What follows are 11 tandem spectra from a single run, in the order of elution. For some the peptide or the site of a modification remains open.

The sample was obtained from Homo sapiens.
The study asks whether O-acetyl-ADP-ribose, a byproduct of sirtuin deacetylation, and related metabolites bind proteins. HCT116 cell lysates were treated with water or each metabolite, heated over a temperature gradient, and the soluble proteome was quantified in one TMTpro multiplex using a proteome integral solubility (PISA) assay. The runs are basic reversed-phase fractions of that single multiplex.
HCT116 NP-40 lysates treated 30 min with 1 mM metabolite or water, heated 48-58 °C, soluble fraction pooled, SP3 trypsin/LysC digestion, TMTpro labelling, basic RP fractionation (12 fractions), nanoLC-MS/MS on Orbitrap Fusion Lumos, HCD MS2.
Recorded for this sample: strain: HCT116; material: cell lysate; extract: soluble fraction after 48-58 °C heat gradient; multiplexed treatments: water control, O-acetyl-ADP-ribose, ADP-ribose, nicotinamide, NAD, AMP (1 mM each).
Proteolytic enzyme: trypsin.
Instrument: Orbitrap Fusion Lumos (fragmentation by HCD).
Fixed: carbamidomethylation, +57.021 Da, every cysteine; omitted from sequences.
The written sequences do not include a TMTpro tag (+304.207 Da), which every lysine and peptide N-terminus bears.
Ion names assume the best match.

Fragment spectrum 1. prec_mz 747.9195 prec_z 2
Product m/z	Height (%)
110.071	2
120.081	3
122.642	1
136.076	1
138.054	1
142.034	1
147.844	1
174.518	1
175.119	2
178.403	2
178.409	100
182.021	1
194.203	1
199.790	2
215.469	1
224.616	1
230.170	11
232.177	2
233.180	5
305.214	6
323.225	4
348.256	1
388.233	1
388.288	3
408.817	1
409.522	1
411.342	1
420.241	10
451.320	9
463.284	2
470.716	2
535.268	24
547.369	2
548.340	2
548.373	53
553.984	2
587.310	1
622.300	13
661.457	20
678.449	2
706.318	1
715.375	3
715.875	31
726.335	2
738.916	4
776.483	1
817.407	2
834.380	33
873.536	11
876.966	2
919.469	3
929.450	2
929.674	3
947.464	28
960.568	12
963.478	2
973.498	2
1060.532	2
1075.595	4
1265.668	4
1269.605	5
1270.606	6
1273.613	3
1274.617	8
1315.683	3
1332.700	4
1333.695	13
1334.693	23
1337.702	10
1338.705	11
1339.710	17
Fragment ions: y1 +K 451.32, y2 +P 548.37, y3 +L 661.46, y4 +D 776.48, y5 +P 873.54, y6 +S 960.57, y7 +D 1075.60, b1 +D 420.24, b2 +D 535.27, b3 +S 622.30, b5 +PD 834.38, b6 +L 947.46, b6-H2O 929.45, a6 919.47, prec-H2O++ 738.92, tag ion 305.21
Sequence: DDSPDLPK (99%)
Backbone bonds with an ion: 7 of 7 | Source protein: Albumin (ALB, P02769) | Location: 131-138 | Observed mass: 1493.824 Da

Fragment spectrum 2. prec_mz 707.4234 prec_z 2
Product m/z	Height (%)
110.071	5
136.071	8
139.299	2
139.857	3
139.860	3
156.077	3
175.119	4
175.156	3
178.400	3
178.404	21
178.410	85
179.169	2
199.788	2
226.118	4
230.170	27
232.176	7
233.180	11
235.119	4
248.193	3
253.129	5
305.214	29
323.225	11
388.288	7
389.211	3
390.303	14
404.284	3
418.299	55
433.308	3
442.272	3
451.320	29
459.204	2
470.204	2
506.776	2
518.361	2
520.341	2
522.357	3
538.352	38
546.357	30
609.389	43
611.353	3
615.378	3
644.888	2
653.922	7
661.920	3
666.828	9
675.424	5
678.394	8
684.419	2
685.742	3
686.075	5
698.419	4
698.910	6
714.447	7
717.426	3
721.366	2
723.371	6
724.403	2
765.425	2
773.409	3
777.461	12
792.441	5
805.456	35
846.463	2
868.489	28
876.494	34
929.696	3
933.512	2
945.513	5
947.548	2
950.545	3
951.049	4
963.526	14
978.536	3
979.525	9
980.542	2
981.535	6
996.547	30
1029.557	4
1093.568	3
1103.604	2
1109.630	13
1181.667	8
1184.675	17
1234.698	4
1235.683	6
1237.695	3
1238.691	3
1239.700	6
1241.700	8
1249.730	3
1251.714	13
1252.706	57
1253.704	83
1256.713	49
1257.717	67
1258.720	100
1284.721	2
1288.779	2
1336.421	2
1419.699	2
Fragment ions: y1 +K 451.32, y2 +S 538.35, y3 +A 609.39, y5 +CV 868.49, y6 +Q 996.55, b1 +L 418.30, b2 +Q 546.36, b4 +CV 805.46, b5 +A 876.49, b6 +S 963.53, y1-H2O 433.31, y2-H2O 520.34, y6-H2O 978.54, y6-NH3 979.53, b6-H2O 945.51, a1 390.30, a2 518.36, a3 678.39, a4 777.46, prec-H2O++ 698.42, prec-NH3++ 698.91, int QCVA 459.20, tag ion 305.21
Sequence: LQCVASK (90%)
Backbone bonds with an ion: 5 of 6 | Source protein: A-kinase anchor protein 9 (AKAP9, Q99996) | Location: 3519-3525 | Observed mass: 1412.832 Da

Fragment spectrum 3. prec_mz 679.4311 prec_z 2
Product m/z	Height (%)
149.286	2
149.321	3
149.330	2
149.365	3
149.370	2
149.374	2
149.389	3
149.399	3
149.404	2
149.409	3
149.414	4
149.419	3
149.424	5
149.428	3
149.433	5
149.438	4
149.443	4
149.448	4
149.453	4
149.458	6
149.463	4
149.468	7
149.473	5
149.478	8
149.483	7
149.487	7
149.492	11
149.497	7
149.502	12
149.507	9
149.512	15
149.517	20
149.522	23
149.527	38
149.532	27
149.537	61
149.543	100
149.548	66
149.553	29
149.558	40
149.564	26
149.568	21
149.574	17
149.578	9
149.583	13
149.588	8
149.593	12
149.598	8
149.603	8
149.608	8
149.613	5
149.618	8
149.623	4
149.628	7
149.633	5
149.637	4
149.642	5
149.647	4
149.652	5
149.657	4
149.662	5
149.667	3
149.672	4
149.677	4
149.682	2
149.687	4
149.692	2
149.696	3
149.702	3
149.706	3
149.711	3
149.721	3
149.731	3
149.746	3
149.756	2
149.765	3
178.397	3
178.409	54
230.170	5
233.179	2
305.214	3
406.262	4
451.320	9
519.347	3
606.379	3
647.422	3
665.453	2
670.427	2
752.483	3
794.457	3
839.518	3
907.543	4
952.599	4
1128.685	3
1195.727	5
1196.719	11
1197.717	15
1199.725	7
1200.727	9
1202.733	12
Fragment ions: y1 +K 451.32, y5 839.52, y6 +I 952.60, b1 +T 406.26, b2 +I 519.35, b5 +TSS 794.46, b6 +L 907.54, prec-H2O++ 670.43, tag ion 305.21
Sequence: TITSSLK (80%)
Observed mass: 1356.848 Da

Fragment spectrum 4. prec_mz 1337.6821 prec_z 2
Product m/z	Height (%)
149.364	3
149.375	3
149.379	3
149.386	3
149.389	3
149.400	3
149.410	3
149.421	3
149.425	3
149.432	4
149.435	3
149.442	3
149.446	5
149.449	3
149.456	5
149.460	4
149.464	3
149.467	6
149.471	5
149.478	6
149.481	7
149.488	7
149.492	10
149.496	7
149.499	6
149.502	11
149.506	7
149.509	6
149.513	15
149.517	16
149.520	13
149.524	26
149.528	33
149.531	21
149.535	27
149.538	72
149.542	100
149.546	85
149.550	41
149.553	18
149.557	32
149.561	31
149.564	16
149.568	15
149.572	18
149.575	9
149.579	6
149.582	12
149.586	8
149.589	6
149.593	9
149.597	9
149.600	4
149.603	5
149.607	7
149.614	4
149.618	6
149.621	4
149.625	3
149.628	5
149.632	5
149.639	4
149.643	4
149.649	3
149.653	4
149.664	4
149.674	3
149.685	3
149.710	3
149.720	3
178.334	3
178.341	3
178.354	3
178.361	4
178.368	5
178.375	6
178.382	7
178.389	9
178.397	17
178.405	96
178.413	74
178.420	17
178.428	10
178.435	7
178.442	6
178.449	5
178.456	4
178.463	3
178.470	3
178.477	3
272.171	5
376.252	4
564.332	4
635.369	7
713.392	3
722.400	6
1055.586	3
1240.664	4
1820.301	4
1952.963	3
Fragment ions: y2 +PR 272.17, y6 713.39, y10 1055.59, y12 +NA 1240.66, y18 1952.96, b1 +A 376.25, b3 +ST 564.33, b4 +A 635.37, b5 +S 722.40
Sequence: ASTASPCNNNINAATAVALQEPR (90%)
Backbone bonds with an ion: 8 of 22 | Source protein: La-related protein 4 (LARP4, Q71RC2) | Location: 593-615 | Observed mass: 2673.350 Da

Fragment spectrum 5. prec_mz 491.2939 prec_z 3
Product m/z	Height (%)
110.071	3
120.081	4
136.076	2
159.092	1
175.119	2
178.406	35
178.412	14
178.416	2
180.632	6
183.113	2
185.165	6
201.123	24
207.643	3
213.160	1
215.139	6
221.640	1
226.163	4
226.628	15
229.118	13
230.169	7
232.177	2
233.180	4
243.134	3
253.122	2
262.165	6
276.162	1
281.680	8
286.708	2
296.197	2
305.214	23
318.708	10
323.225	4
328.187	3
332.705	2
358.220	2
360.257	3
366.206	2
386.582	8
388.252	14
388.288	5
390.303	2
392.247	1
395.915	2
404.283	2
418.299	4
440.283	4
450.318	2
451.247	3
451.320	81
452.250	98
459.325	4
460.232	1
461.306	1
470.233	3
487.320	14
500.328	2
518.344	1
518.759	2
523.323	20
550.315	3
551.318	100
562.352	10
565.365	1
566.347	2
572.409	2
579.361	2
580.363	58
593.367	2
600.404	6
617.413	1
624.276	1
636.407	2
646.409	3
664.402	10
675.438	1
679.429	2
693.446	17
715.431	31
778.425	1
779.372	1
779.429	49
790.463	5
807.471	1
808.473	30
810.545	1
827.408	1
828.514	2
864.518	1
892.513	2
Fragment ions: y1 +K 451.32, y1++ 226.16, y2 +E 580.36, y3 +L 693.45, y4 +D 808.47, b1 +M[Oxidation] 452.25, b2 +V 551.32, b3 +I 664.40, b4 +D 779.43, b5 +L 892.51, y2-H2O 562.35, y2-H2O++ 281.68, y3-H2O 675.44, y4-H2O 790.46, b2-CH4SO 487.32, b3-CH4SO 600.40, b4-CH4SO 715.43, b5-CH4SO 828.51, a2 523.32, a3 636.41, a5 864.52, int VI-CO 185.17, int ID-CO 201.12, int VI 213.16, int LE-CO 215.14, int ID 229.12, int LE 243.13, int VID 328.19, tag ion 305.21
Sequence: M[Oxidation]VIDLEK (99%)
Backbone bonds with an ion: 6 of 6 | Source protein: Pre-mRNA-splicing factor SYF2 (SYF2, O95926) | Location: 182-188 | Observed mass: 1470.860 Da

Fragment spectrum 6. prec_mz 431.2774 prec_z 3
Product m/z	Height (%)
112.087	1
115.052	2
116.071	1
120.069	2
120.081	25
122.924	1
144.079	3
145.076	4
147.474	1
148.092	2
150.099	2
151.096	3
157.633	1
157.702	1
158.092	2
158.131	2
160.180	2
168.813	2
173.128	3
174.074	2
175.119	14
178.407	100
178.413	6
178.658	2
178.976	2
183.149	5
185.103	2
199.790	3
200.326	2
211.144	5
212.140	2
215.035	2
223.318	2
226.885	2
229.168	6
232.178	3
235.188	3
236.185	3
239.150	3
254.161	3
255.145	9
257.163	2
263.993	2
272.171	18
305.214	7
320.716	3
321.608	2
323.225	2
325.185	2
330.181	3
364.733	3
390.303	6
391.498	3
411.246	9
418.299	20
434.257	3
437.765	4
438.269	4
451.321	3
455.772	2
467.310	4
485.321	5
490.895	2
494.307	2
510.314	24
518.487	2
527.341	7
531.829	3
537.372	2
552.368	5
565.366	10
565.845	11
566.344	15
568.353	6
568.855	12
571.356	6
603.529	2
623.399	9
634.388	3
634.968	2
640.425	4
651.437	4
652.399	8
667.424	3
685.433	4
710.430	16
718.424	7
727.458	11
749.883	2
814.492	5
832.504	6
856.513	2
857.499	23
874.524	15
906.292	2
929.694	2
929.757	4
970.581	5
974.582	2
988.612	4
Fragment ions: y1 +R 175.12, y2 +P 272.17, y4 +VR 527.34, y5 +I 640.43, y5++ 320.72, y6 +S 727.46, y7 +F 874.52, y7++ 437.77, b1 +L 418.30, b2 +F 565.37, b3 +S 652.40, y1-NH3 158.09, y2-H2O 254.16, y2-NH3 255.15, y3-NH3 411.25, y4-NH3 510.31, y5-NH3 623.40, y6-NH3 710.43, y7-H2O 856.51, y7-NH3 857.50, b3-H2O 634.39, a1 390.30, a2 537.37, imm. R-NH3 112.09, imm. F 120.08, tag ion 305.21, y7++ isotope 438.27
Sequence: LFSIVRPR (98%)
Backbone bonds with an ion: 6 of 7 | Source protein: 5'-3' exoribonuclease 2 (XRN2, Q9H0D6) | Location: 88-95 | Observed mass: 1290.810 Da

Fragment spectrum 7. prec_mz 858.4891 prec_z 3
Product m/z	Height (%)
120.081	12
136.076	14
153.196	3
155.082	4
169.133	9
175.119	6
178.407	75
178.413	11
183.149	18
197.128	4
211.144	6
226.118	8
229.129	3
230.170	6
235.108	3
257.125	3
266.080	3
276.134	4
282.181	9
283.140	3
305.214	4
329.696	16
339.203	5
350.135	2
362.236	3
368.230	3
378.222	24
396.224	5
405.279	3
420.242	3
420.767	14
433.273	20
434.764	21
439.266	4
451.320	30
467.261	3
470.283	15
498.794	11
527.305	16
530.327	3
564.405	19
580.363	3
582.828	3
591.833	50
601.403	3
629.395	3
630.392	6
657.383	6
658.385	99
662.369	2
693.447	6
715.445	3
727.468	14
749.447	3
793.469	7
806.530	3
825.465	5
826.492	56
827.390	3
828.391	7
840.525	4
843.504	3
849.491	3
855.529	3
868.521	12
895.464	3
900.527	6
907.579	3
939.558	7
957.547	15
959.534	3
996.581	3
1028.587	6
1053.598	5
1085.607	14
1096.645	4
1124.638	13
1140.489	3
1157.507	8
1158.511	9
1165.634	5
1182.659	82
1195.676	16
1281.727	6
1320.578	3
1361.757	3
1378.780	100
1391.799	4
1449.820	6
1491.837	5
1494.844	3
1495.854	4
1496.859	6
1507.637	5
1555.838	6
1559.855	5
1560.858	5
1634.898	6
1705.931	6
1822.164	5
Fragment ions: y1 +R 175.12, y5 601.40, y6 +N 715.45, y8 +GA 843.50, y9 +G 900.53, y10 +G 957.55, y11 +A 1028.59, y12 +G 1085.61, y13 +P 1182.66, y13++ 591.83, y14 +V 1281.73, y15 +P 1378.78, y16 +A 1449.82, y19 +GGA 1634.90, y20 +A 1705.93, b1 +G 362.24, b2 +A 433.27, b3 +P 530.33, b4 +Q 658.39, b6 +PI 868.52, b7 +A 939.56, b8 +G 996.58, b9 +G 1053.60, b10 +A 1124.64, b11 +A 1195.68, b13 +PV 1391.80, y13-NH3 1165.63, y13-H2O++ 582.83, y15-NH3 1361.76, y18-H2O 1559.86, y18-NH3 1560.86, a2 405.28, a4 630.39, a6 840.53, a10 1096.65, int PG 155.08, int PV-CO 169.13, int PI-CO 183.15, int PV 197.13, int PI 211.14, int PQ 226.12, int AGGA 257.13, int PIA 282.18, int PGAG 283.14, int QPI 339.20, int PIAGG 396.22, int PIAGGA 467.26, tag ion 305.21
Sequence: GAPQPIAGGAAPVPGAGGGANSLLLR (99%)
Backbone bonds with an ion: 20 of 25 | Source protein: PH domain leucine-rich repeat-containing protein phosphatase 1 (PHLPP1, O60346) | Location: 97-122 | Observed mass: 2572.445 Da

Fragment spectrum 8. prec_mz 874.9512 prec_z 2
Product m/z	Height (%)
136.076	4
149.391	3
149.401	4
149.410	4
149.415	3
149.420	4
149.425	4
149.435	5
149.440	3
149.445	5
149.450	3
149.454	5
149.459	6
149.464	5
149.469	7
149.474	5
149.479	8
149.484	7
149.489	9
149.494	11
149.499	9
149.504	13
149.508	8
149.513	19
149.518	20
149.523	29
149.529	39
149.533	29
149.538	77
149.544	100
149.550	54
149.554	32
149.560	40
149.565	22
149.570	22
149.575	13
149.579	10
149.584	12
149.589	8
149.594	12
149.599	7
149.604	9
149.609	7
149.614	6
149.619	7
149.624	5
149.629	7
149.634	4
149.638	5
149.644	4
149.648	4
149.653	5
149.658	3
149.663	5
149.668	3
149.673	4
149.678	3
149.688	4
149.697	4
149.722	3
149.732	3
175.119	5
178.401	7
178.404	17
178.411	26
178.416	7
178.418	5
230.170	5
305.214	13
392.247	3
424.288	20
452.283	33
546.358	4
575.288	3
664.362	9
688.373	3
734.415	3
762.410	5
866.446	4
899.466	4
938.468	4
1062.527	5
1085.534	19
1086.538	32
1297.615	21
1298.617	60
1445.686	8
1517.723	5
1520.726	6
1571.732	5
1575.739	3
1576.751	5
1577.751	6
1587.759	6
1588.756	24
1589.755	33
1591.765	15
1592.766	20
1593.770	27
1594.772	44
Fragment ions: y1 +R 175.12, y5 575.29, y6 +I 688.37, y8 +SY 938.47, y9 +F 1085.53, y11 +PD 1297.62, b1 +F 452.28, b3 +PD 664.36, a1 424.29, imm. Y 136.08, tag ion 305.21
Sequence: FPDFSYITQNGR (90%)
Backbone bonds with an ion: 6 of 11 | Source protein: Integrator complex subunit 11 (INTS11, Q5TA45) | Location: 45-56 | Observed mass: 1747.888 Da

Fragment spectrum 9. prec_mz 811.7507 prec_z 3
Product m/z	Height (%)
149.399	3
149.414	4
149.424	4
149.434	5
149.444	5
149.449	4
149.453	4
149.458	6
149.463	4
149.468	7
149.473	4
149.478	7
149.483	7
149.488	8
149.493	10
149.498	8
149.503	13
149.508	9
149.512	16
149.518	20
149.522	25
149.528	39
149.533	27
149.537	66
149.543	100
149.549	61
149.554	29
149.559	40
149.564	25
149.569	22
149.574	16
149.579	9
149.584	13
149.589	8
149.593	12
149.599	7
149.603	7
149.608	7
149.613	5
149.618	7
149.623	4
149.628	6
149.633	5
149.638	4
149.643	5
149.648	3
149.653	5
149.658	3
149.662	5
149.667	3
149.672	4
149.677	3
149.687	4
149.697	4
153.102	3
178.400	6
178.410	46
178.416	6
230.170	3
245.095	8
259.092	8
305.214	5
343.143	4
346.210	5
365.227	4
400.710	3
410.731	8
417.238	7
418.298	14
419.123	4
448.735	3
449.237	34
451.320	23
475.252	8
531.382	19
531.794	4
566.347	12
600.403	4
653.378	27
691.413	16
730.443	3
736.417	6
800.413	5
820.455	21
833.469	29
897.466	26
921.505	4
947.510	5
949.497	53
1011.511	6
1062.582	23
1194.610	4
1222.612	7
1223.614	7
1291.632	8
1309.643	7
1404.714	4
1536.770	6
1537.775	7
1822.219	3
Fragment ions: y1 +K 451.32, y2 +D 566.35, y3 +S 653.38, y4 +M[Oxidation] 800.41, y4++ 400.71, y5 +P 897.47, y5++ 449.24, y6 +N 1011.51, b1 +L 418.30, b2 +L 531.38, b3 +C 691.41, b4 +E 820.46, b5 +E 949.50, b6 +L 1062.58, b7 +C 1222.61, b8 +S 1309.64, b10 +LN 1536.77, y4-CH4SO 736.42, y5-CH4SO 833.47, y5-CH4SO++ 417.24, y6-CH4SO 947.51, b8-H2O 1291.63, b9-H2O 1404.71, a5 921.51, a7 1194.61, int CEE 419.12, tag ion 305.21, b7 isotope 1223.61, b10 isotope 1537.78
Sequence: LLCEELCSLNPM[Oxidation]SDK (99%)
Backbone bonds with an ion: 14 of 14 | Source protein: DIS3-like exonuclease 2 (DIS3L2, Q8IYB7) | Location: 447-461 | Observed mass: 2432.230 Da

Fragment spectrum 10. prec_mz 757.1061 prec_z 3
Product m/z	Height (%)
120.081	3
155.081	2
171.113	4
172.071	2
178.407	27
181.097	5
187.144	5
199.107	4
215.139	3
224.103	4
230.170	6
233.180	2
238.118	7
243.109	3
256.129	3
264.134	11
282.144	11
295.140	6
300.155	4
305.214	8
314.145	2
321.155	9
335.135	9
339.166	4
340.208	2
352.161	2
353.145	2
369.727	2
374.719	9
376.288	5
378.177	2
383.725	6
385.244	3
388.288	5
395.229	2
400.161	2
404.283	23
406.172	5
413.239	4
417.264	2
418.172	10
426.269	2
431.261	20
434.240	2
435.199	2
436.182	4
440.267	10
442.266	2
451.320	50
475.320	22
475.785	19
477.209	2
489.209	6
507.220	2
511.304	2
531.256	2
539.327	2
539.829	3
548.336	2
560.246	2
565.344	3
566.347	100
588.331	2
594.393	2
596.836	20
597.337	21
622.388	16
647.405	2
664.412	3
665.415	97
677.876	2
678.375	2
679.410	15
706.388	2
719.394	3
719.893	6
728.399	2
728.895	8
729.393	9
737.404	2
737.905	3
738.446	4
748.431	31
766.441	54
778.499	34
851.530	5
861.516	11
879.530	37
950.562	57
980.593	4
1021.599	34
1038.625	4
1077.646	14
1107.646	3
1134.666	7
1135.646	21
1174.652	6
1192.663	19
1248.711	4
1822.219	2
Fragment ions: y1 +K 451.32, y2 +D 566.35, y3 +V 665.42, y4 +L 778.50, y6 +TT 980.59, y7 +P 1077.65, y7++ 539.33, y8 +G 1134.67, y9 +N 1248.71, b1 +V 404.28, b2 +A 475.32, b3 +F 622.39, b4 +G 679.41, b5 +S 766.44, b6 +L 879.53, b7 +A 950.56, b8 +A 1021.60, b9 +N 1135.65, b10 +G 1192.66, y2-H2O 548.34, y3-H2O 647.41, b5-H2O 748.43, b6-H2O 861.52, b10-H2O 1174.65, a1 376.29, a3 594.39, a5 738.45, a6 851.53, a9 1107.65, int GP 155.08, int PT-CO 171.11, int NG 172.07, int PT-H2O 181.10, int TL-CO 187.14, int PT 199.11, int TL 215.14, int GPT-H2O 238.12, int ANG 243.11, int GPT 256.13, int PTT-H2O 282.14, int PTT 300.16, int AANG 314.15, int PTTL 413.24, imm. F 120.08, tag ion 305.21
Sequence: VAFGSLAANGPTTLVDK (99%)
Backbone bonds with an ion: 15 of 16 | Source protein: Nuclear pore complex protein Nup50 (NUP50, Q9UKX7) | Location: 111-127 | Observed mass: 2268.296 Da

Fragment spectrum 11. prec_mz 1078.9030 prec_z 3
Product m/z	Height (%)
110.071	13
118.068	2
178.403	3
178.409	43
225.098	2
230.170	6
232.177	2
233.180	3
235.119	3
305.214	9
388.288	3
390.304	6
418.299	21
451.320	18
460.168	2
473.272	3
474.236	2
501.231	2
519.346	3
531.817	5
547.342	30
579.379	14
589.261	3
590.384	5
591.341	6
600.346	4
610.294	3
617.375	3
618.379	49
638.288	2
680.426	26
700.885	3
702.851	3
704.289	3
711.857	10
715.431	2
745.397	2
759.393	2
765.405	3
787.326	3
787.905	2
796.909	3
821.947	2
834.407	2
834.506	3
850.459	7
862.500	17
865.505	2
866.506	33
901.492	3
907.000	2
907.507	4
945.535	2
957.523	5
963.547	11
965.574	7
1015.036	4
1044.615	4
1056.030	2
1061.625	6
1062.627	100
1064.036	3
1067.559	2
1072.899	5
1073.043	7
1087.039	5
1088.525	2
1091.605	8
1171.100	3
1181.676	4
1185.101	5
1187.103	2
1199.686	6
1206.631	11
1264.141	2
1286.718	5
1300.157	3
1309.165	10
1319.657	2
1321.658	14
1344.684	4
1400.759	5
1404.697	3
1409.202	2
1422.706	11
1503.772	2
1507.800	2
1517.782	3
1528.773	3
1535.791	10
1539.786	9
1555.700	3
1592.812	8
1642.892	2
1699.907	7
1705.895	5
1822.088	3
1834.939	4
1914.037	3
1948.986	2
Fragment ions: y1 +K 451.32, y2 +Q 579.38, y3 +T 680.43, y4 +W 866.51, y5 +V 965.57, y6 +P 1062.63, y6++ 531.82, y7 +H 1199.69, y7++ 600.35, y8 +S 1286.72, y9 +N 1400.76, y9++ 700.89, y10++ +E 765.41, y11 +L 1642.89, y11++ 821.95, y12 +G 1699.91, y12++ 850.46, y13++ +L 907.00, y14 +T 1914.04, y14++ 957.52, y15++ +D 1015.04, y18++ +TQD 1187.10, y20++ +PF 1309.17, y21++ +A 1344.68, y22++ +E 1409.20, b1 +L 418.30, b2 +E 547.34, b3 +A 618.38, b4 +P 715.43, b5 +F 862.50, b6 +T 963.55, b7 +Q 1091.61, b8 +D 1206.63, b9 +D 1321.66, b10 +T 1422.71, b11 +L 1535.79, b12 +G 1592.81, b13 +L 1705.90, b14 +E 1834.94, b15 +N 1948.99, b17++ +SH 1087.04, b19++ +PV 1185.10, y6-H2O 1044.62, y7-H2O 1181.68, y7-H2O++ 591.34, y16-NH3++ 1064.04, y20-H2O++ 1300.16, b6-H2O 945.54, b10-H2O 1404.70, b11-H2O 1517.78, b21-H2O++ 1319.66, a1 390.30, a2 519.35, a3 590.38, a5 834.51, a11 1507.80, prec-H2O+++ 1072.90, int SH 225.10, int HP 235.12, int TQDD 460.17, int PFTQ 474.24, int PFTQD 589.26, int PFTQDD 704.29, imm. H 110.07, tag ion 305.21, y13++ isotope 907.51
Sequence: LEAPFTQDDTLGLENSHPVWTQK (99%)
Backbone bonds with an ion: 22 of 22 | Source protein: Transforming acidic coiled-coil-containing protein 3 (TACC3, Q9Y6A5) | Location: 78-100 | Observed mass: 3233.687 Da